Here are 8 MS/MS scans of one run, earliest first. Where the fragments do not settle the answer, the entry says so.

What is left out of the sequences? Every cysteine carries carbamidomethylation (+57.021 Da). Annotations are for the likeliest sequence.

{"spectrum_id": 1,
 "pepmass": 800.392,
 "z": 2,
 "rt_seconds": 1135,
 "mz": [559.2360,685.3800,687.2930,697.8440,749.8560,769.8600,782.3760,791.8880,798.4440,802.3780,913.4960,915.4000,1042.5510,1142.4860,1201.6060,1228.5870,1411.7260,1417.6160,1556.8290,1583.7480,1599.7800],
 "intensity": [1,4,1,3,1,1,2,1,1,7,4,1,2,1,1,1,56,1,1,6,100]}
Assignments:
- 685.38: y(6)
- 913.50: y(8) +ID
- 1411.73: y(13)
- 559.24: b(6)
- 687.29: b(7) +Q
- 915.40: b(9) +ID
- 697.84: y(13)-17^2
- 782.38: b(8)-18
- 791.89: prec-17^2
- 1599.78: prec
Call: TSPSGEQIDPELQAK
Confidence: fair, 80%
Other candidates: none found
Neutral mass: 1598.769 Da

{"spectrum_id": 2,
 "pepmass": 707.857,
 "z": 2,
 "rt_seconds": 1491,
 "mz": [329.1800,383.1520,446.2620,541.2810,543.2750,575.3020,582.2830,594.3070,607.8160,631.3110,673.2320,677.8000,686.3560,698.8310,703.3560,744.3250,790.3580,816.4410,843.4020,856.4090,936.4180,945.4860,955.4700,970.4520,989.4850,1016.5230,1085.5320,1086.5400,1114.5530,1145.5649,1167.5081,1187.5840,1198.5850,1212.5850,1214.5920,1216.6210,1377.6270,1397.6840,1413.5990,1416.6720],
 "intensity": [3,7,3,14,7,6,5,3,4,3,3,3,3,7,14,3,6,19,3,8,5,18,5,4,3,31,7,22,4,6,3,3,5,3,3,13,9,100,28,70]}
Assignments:
- 541.28: y(6)
- 856.41: y(9) +IDS
- 955.47: y(10) +V
- 1214.59: y(13) +TGT
- 607.82: y(13)^2
Call: SLTGTVIDSGAGVTH
Confidence: tentative, 45%
Other candidates: none found
Neutral mass: 1413.699 Da

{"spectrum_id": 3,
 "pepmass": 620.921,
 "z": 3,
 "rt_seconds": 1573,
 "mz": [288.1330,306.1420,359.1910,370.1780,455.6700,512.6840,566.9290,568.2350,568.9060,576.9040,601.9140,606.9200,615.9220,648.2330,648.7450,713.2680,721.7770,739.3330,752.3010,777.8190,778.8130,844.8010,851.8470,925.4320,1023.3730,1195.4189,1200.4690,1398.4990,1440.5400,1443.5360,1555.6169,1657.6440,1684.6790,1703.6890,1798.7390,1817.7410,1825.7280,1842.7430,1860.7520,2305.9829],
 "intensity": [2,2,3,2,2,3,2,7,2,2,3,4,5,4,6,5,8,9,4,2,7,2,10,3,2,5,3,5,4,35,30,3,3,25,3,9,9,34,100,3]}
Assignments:
- 359.19: y(3) +PDK
- 739.33: y(7)
- 370.18: y(7)^2
- 925.43: y(9) +SV
- 648.23: y(12)^2 +TSE[Cation:Fe]
- 721.78: y(13)^2 +F
- 1555.62: y(14) +L
- 851.85: y(15)^2 +F
- 568.24: y(15)^3
- 601.91: y(16)^3 +T
- 306.14: b(3) +GTF
- 1023.37: b(9)
- 713.27: y(13)-17^2
- 1684.68: y(15)-18
- 288.13: b(3)-18
- 1860.75: prec
Call: GTFLFTSESVGEGHPDK, carrying an iron(III) ion in place of three protons (+52.911 Da) at an undetermined site
Confidence: good, 90%
Other candidates: none found
Neutral mass: 1859.741 Da

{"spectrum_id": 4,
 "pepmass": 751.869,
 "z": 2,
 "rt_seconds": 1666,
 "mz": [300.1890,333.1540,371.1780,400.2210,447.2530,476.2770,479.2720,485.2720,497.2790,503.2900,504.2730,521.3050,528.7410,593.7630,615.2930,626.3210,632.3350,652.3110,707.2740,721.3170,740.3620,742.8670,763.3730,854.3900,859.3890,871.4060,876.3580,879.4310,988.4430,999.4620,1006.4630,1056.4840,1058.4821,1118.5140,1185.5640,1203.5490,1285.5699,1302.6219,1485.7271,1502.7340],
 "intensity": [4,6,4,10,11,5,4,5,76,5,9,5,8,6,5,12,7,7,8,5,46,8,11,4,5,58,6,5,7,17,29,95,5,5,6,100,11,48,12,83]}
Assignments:
- 400.22: y(4)
- 497.28: y(5) +P
- 626.32: y(6) +E
- 740.36: y(7) +N
- 871.41: y(8) +M
- 999.46: y(9) +Q
- 1056.48: y(10) +G
- 528.74: y(10)^2
- 1203.55: y(11) +F
- 1302.62: y(12) +V
- 300.19: b(3) +SLV
- 447.25: b(4) +F
- 504.27: b(5) +G
- 632.34: b(6) +Q
- 763.37: b(7) +M
- 1006.46: b(9) +NE
- 593.76: y(11)-17^2
- 1285.57: y(12)-17
- 988.44: b(9)-18
- 742.87: prec-18^2
- 1502.73: prec
- 333.15: internal FGQ
Call: SLVFGQMNEPPGAR
Confidence: firm, 99%
Other candidates: none found
Modified residues: none
Calculated mass: 1501.7347 Da
Matched intensity: 87%
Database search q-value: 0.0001
Neutral mass: 1501.723 Da
Residues the ladder does not order: S1-L2, P11-R14

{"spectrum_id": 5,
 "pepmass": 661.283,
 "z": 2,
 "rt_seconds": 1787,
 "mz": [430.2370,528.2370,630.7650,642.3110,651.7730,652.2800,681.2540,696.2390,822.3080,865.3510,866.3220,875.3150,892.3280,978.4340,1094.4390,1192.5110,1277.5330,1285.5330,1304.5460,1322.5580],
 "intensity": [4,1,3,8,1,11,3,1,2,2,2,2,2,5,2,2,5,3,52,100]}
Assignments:
- 430.24: y(4)
- 865.35: y(8)
- 978.43: y(9) +I
- 1192.51: y(11) +VD
- 892.33: b(8)
- 652.28: prec-18^2
Call: EVDIGIPDPTGR with an iron(III) ion in place of three protons (+52.911 Da) (unlocalised)
Confidence: tentative, 40%
Other candidates: none found
Neutral mass: 1320.551 Da

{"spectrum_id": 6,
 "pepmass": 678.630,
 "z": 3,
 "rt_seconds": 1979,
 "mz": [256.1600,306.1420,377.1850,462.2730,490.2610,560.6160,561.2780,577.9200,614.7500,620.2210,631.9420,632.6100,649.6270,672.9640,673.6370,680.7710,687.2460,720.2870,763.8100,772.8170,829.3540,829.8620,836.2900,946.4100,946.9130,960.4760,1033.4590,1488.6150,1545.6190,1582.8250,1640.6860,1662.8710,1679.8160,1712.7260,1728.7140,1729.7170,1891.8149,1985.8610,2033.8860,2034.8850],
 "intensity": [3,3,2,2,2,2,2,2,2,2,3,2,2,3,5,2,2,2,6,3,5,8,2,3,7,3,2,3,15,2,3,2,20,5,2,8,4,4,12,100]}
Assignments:
- 772.82: y(15)^2
- 829.35: y(16)^2 +L
- 1891.81: y(18) +YA
- 946.41: y(18)^2
- 306.14: b(3) +AAY
- 377.19: b(4) +A
- 490.26: b(5) +L
- 763.81: y(15)-18^2
- 1640.69: y(16)-17
- 1728.71: b(18)-18
- 462.27: a(5)
- 672.96: prec-17^3
- 2033.89: prec
- 829.86: y(16)^2 13C
- 946.91: y(18)^2 13C
Call: AAYALGGLGSGFANNAEELR with an iron(III) ion in place of three protons (+52.911 Da); the site is not settled
Confidence: tentative, 40%
Other candidates: none found
Neutral mass: 2032.868 Da

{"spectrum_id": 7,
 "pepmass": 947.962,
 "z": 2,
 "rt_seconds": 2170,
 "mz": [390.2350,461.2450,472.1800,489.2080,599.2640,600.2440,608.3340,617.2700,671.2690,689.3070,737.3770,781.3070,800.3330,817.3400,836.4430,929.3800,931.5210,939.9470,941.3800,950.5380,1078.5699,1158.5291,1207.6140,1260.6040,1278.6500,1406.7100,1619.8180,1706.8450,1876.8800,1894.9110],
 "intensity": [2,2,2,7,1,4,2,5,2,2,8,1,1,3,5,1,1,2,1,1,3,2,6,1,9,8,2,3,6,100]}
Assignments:
- 390.24: y(4)
- 608.33: y(6) +FA
- 737.38: y(7) +E
- 836.44: y(8) +V
- 1078.57: y(10) +EL
- 1207.61: y(11) +E
- 1278.65: y(12) +A
- 1406.71: y(13) +Q
- 1619.82: y(15) +NV
- 1706.85: y(16) +S
- 489.21: b(5)
- 617.27: b(6) +Q
- 817.34: b(8) +AE
- 1158.53: b(11) +ELV
- 931.52: y(9)-18
- 472.18: b(5)-17
- 599.26: b(6)-18
- 600.24: b(6)-17
- 671.27: b(7)-17
- 1894.91: prec
Call: GMSNVQAEELVEFASGVK
Confidence: firm, 99%
Other candidates: none found
Modified residues: none
Calculated mass: 1893.9142 Da
Matched intensity: 90%
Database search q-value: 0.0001
Neutral mass: 1893.909 Da
Residues the ladder does not order: G1-M2, N4-V5, E9-L10, F13-A14, S15-K18

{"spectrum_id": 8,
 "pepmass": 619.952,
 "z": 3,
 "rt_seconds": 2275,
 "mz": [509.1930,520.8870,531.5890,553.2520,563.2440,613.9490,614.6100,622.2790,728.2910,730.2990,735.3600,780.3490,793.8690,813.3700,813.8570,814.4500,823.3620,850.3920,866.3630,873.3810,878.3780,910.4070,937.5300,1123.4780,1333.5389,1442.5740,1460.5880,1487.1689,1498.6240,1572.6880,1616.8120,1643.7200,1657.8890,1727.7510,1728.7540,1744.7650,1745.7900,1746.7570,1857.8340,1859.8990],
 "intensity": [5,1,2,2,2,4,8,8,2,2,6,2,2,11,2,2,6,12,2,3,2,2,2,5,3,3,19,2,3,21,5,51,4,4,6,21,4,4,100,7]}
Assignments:
- 509.19: y(4)
- 622.28: y(5) +L
- 735.36: y(6) +I
- 850.39: y(7) +D
- 730.30: y(13)^2
- 1572.69: y(14) +I
- 1643.72: y(15) +A
- 1744.77: y(16) +T
- 1123.48: b(11)
- 1442.57: y(13)-17
- 813.37: y(15)-18^2
- 813.86: y(15)-17^2
- 1727.75: y(16)-17
- 613.95: prec-18^3
- 1857.83: prec
- 1728.75: y(16)-17 13C
Call: LTAIESLAGVDILCSDK and an iron(III) ion in place of three protons (+52.911 Da), position not fixed by the fragments
Confidence: good, 90%
Other candidates: none found
Neutral mass: 1856.834 Da

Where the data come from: This sample is of Periconia digitata origin. Recorded for this sample: strain: Y3 (CNCM I-4278); material: mycelium. Cleaved with trypsin. Instrument for these spectra: timsTOF Pro.